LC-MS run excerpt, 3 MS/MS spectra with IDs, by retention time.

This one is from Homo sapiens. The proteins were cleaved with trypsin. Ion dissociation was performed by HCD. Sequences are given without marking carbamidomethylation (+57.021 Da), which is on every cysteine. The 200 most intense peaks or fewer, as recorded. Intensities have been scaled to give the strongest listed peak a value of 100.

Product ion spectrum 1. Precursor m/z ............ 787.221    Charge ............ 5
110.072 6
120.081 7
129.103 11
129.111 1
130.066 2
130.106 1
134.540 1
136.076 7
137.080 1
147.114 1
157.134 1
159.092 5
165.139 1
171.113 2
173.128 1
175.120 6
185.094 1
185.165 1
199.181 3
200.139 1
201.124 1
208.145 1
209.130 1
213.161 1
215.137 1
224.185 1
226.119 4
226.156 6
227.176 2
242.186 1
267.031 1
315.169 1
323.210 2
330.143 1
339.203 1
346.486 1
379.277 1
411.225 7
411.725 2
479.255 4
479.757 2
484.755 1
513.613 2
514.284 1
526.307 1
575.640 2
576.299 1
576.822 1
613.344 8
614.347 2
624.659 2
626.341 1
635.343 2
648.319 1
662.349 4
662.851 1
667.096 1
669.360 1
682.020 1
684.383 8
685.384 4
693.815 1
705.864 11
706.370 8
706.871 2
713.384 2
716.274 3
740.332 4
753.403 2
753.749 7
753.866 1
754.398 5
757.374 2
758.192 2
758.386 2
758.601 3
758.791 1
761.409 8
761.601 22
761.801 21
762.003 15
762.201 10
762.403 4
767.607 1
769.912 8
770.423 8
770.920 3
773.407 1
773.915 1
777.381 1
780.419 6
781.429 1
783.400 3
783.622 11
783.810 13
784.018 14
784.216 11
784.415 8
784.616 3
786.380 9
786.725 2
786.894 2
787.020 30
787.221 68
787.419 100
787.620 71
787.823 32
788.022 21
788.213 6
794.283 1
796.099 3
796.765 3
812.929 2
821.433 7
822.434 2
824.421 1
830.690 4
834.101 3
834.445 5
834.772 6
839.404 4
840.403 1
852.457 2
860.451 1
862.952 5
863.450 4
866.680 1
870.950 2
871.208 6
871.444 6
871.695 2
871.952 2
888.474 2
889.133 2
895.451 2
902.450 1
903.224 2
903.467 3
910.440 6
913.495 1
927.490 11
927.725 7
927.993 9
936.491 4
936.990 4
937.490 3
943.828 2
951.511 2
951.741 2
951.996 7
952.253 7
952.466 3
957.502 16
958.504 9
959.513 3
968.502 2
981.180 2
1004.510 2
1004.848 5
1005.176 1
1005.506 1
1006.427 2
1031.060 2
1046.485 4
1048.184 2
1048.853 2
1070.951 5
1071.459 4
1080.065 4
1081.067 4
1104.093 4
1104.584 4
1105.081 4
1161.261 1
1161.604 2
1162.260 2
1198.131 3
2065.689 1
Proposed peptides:
1. KPPKPQLMANYYNKVSTVFWKSGNALFHASTLHR as its M+1 isotope (confidence 90%)
Mods: none | Intensity explained: 51% | Bond coverage: 22 of 33
Labelled peaks:
- 110.072: immonium H
- 120.081: immonium F
- 136.076: immonium Y
- 137.080: immonium Y isotope
- 159.092: immonium W
- 175.120: y_1
- 208.145: b_2-H2O
- 209.130: b_2-NH3
- 226.156: b_2
- 323.210: b_3
- 330.143: internal SGNA
- 339.203: internal PQL
- 411.225: y_7++
- 411.725: y_7++ isotope
- 484.755: y_8++
- 513.613: y_14+++
- 526.307: y_4
- 575.640: y_15+++
- 576.822: y_10++
- 613.344: y_5
- 614.347: y_5 isotope
- 624.659: y_16+++
- 626.341: b_11-NH3++
- 662.349: y_12++
- 662.851: y_12++ isotope
- 684.383: y_6
- 685.384: y_6 isotope
- 705.864: y_13++
- 706.370: y_13++ isotope
- 706.871: y_13++ 2nd isotope
- 753.403: y_20+++
- 761.409: y_14-NH3++
- 769.912: y_14++
- 773.407: b_13++
- 773.915: b_13++ isotope
- 783.400: parent-H2O^5
- 783.622: parent-NH3^5
- 787.020: parent^5
- 787.221: parent^5 isotope
- 787.419: parent^5 2nd isotope
- 787.620: parent^5 3rd isotope
- 796.099: y_21+++
- 821.433: y_7
- 822.434: y_7 isotope
- 834.101: y_22+++
- 862.952: y_15++
- 863.450: y_15++ isotope
- 888.474: y_23+++
- 889.133: b_23+++
- 927.490: y_16-H2O++
- 927.993: y_16-H2O++ isotope
- 936.491: y_16++
- 936.990: y_16++ isotope
- 937.490: y_16++ 2nd isotope
- 968.502: y_8
- 1004.510: y_26+++
- 1004.848: y_26+++ isotope
- 1005.176: y_26+++ 2nd isotope
- 1005.506: y_26+++ 3rd isotope
- 1048.184: y_27+++
- 1080.065: y_19++
- 1104.093: b_19++

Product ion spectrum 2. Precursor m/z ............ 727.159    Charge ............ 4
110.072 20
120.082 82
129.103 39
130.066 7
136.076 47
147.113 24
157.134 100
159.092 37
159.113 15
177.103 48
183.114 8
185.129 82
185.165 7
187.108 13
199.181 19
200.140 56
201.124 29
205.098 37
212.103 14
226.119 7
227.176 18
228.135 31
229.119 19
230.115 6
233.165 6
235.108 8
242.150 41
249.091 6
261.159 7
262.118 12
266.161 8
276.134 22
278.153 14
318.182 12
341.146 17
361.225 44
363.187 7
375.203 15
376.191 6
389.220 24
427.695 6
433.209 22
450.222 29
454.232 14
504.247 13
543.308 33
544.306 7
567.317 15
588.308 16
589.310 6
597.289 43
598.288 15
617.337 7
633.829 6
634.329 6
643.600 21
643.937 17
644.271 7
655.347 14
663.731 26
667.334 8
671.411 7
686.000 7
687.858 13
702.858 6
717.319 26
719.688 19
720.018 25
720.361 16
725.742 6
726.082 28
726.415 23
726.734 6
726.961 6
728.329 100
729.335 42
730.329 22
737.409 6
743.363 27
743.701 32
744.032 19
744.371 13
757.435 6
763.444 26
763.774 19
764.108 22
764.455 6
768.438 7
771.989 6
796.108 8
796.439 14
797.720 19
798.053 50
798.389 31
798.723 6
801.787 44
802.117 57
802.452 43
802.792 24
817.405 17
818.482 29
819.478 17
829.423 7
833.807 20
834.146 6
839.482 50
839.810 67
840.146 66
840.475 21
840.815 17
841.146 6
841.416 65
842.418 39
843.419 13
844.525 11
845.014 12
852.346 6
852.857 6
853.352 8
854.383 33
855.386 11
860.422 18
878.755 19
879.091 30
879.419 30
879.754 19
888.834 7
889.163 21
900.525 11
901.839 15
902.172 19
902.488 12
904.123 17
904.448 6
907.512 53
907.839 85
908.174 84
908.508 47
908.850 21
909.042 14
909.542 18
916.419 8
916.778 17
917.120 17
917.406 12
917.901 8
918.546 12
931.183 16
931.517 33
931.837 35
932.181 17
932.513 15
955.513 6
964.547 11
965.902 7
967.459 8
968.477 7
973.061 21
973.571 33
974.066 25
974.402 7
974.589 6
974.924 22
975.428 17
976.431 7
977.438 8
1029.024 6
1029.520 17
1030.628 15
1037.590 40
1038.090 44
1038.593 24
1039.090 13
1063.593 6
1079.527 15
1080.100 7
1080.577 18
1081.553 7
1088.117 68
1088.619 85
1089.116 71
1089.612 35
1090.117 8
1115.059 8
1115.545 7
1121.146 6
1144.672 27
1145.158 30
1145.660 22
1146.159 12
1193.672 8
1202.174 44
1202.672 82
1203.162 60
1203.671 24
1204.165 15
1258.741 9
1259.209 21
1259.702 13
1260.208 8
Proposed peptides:
1. LAGFLDLTEQEFRIQLLVFKHKMK as its M+1 isotope (confidence 90%)
Mods: none | Intensity explained: 46% | Bond coverage: 18 of 23
Labelled peaks:
- 110.072: immonium H
- 120.082: immonium F
- 129.103: y_1-H2O
- 147.113: y_1
- 157.134: a_2
- 185.129: b_2
- 242.150: b_3
- 276.134: internal AGF
- 278.153: y_2
- 318.182: internal GFL
- 361.225: a_4
- 376.191: internal FLD
- 389.220: b_4
- 433.209: internal GFLD
- 543.308: y_4
- 617.337: b_6
- 671.411: y_5
- 763.444: y_18+++
- 763.774: y_18+++ isotope
- 764.108: y_18+++ 2nd isotope
- 801.787: y_19+++
- 802.117: y_19+++ isotope
- 802.452: y_19+++ 2nd isotope
- 802.792: y_19+++ 3rd isotope
- 818.482: y_6
- 833.807: b_21+++
- 834.146: b_21+++ isotope
- 839.482: y_20+++
- 839.810: y_20+++ isotope
- 840.146: y_20+++ 2nd isotope
- 840.475: y_20+++ 3rd isotope
- 844.525: y_13++
- 900.525: y_7-NH3
- 907.512: y_22+++
- 907.839: y_22+++ isotope
- 908.174: y_22+++ 2nd isotope
- 908.508: y_22+++ 3rd isotope
- 909.042: y_14++
- 909.542: y_14++ isotope
- 931.183: y_23+++
- 931.517: y_23+++ isotope
- 964.547: y_15-NH3++
- 973.061: y_15++
- 973.571: y_15++ isotope
- 974.066: y_15++ 2nd isotope
- 1030.628: y_8
- 1037.590: y_16++
- 1038.090: y_16++ isotope
- 1038.593: y_16++ 2nd isotope
- 1039.090: y_16++ 3rd isotope
- 1088.117: y_17++
- 1088.619: y_17++ isotope
- 1089.116: y_17++ 2nd isotope
- 1089.612: y_17++ 3rd isotope
- 1144.672: y_18++
- 1193.672: y_19-NH3++
- 1202.174: y_19++
- 1202.672: y_19++ isotope

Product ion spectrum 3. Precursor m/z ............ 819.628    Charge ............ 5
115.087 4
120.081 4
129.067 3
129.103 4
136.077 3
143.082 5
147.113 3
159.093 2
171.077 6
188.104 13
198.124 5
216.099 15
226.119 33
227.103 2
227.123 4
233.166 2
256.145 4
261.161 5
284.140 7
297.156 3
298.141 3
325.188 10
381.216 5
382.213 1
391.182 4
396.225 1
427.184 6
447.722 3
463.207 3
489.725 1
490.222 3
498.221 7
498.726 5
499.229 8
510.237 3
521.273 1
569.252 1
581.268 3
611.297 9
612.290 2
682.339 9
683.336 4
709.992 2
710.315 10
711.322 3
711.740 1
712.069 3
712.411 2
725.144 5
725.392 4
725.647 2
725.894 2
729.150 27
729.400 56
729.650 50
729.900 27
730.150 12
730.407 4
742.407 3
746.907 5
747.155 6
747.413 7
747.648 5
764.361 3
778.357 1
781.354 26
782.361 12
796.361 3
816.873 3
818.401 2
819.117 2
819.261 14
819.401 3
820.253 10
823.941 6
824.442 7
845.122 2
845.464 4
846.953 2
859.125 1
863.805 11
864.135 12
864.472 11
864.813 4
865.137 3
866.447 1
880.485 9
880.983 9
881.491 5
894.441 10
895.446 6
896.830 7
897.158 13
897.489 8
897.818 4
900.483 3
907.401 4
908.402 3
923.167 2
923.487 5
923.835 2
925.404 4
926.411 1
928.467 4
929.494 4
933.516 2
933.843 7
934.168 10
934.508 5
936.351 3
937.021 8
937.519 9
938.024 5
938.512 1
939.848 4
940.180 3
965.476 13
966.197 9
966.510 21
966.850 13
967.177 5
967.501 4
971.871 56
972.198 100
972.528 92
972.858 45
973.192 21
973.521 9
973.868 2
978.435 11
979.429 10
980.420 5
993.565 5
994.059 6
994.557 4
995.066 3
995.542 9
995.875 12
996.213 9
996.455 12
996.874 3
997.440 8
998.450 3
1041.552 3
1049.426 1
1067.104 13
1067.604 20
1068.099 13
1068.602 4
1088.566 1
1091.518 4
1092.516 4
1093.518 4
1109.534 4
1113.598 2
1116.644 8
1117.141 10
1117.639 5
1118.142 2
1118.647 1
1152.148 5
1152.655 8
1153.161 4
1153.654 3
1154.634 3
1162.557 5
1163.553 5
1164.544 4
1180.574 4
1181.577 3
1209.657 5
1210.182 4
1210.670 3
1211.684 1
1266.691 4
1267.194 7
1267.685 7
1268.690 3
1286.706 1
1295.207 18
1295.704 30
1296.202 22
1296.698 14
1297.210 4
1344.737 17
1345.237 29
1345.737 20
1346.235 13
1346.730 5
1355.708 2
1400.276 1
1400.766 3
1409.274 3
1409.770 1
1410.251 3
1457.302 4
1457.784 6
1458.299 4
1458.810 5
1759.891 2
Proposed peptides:
1. NTPWPEAEAIAPQ[Deamidated]VGNDAVFLILYKELYYRHIYAK (confidence 90%)
2. NTPWPEAEAIAPQVGNDAVFLILYKELYYRHIYAK as its M+1 isotope (confidence 10%)
Mods: deamidation on Q13 | Intensity explained: 38% | Bond coverage: 24 of 34
Labelled peaks under the best match:
- 120.081: immonium F
- 129.103: y_1-H2O
- 136.077: immonium Y
- 147.113: y_1
- 159.093: immonium W
- 188.104: a_2
- 216.099: b_2
- 298.141: internal PEA
- 381.216: y_3
- 427.184: internal PEAE
- 498.221: internal PEAEA
- 499.229: b_4
- 510.237: internal PWPE
- 710.315: internal PWPEAE
- 711.322: internal PWPEAE isotope
- 711.740: y_16+++
- 742.407: y_11++
- 778.357: b_7-H2O
- 796.361: b_7
- 823.941: y_12++
- 824.442: y_12++ isotope
- 863.805: y_21+++
- 864.135: y_21+++ isotope
- 864.472: y_21+++ 2nd isotope
- 864.813: y_21+++ 3rd isotope
- 880.485: y_13++
- 880.983: y_13++ isotope
- 881.491: y_13++ 2nd isotope
- 896.830: y_22+++
- 897.158: y_22+++ isotope
- 897.489: y_22+++ 2nd isotope
- 897.818: y_22+++ 3rd isotope
- 907.401: b_8-H2O
- 908.402: b_8-H2O isotope
- 925.404: b_8
- 926.411: b_8 isotope
- 933.516: y_7-NH3
- 937.021: y_14++
- 937.519: y_14++ isotope
- 938.024: y_14++ 2nd isotope
- 939.848: y_23+++
- 940.180: y_23+++ isotope
- 978.435: b_9-H2O
- 993.565: y_15++
- 994.059: y_15++ isotope
- 994.557: y_15++ 2nd isotope
- 995.066: y_15++ 3rd isotope
- 996.455: b_9
- 1067.104: y_16++
- 1067.604: y_16++ isotope
- 1068.099: y_16++ 2nd isotope
- 1068.602: y_16++ 3rd isotope
- 1091.518: b_10-H2O
- 1092.516: b_10-H2O isotope
- 1093.518: b_10-H2O 2nd isotope
- 1109.534: b_10
- 1113.598: y_8
- 1116.644: y_17++
- 1117.141: y_17++ isotope
- 1117.639: y_17++ 2nd isotope
- 1118.142: y_17++ 3rd isotope
- 1152.148: y_18++
- 1152.655: y_18++ isotope
- 1153.161: y_18++ 2nd isotope
- 1153.654: y_18++ 3rd isotope
- 1162.557: b_11-H2O
- 1163.553: b_11-H2O isotope
- 1180.574: b_11
- 1181.577: b_11 isotope
- 1209.657: y_19++
- 1266.691: y_20++
- 1267.194: y_20++ isotope
- 1267.685: y_20++ 2nd isotope
- 1286.706: y_21-NH3++
- 1295.207: y_21++
- 1295.704: y_21++ isotope
- 1296.202: y_21++ 2nd isotope
- 1296.698: y_21++ 3rd isotope
- 1344.737: y_22++
- 1345.237: y_22++ isotope
- 1345.737: y_22++ 2nd isotope
- 1346.235: y_22++ 3rd isotope
- 1355.708: y_10
- 1400.276: y_23-H2O++
- 1400.766: y_23-NH3++
- 1409.274: y_23++
- 1409.770: y_23++ isotope
- 1457.784: y_24++